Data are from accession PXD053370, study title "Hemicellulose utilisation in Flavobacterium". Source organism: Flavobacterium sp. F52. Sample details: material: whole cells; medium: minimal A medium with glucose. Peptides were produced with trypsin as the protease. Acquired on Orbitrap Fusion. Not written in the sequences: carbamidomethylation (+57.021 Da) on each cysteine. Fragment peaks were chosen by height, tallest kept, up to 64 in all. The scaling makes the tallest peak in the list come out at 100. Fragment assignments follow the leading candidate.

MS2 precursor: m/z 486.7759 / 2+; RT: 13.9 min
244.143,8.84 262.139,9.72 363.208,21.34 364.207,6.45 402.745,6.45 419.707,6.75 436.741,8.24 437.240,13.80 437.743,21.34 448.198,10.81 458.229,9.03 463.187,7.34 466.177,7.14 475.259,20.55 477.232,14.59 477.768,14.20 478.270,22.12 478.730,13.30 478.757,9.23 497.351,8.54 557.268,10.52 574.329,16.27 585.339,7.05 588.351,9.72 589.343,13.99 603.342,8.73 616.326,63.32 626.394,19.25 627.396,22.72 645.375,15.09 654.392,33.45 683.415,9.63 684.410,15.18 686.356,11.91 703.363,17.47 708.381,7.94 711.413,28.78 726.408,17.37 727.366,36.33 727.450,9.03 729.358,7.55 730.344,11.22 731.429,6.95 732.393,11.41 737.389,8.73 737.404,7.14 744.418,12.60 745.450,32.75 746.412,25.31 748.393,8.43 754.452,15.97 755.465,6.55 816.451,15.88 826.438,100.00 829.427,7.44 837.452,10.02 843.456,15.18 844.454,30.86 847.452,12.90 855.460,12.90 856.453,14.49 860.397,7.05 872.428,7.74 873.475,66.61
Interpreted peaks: y2 +DK (262.139); y4 +EG (448.198); y6 +RV (703.363); y7 +I (816.451); y8 +G (873.475); y8++ (437.240); b6 (654.392); b7 +G (711.413); b8 +D (826.438); y8-H2O (855.460); y8-NH3 (856.453); a6 (626.394); a7 (683.415); precursor-H2O++ (477.768); precursor-NH3++ (478.270)
Candidate: VGIRVEGDK (confident)
Mods: none; Elemental formula: C41H73N13O14; Calculated monoisotopic mass: 971.5400 Da; Mass error: -2.8 ppm; Intensity explained: 36%; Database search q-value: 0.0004; Order not fixed by the main ion series: R4-V5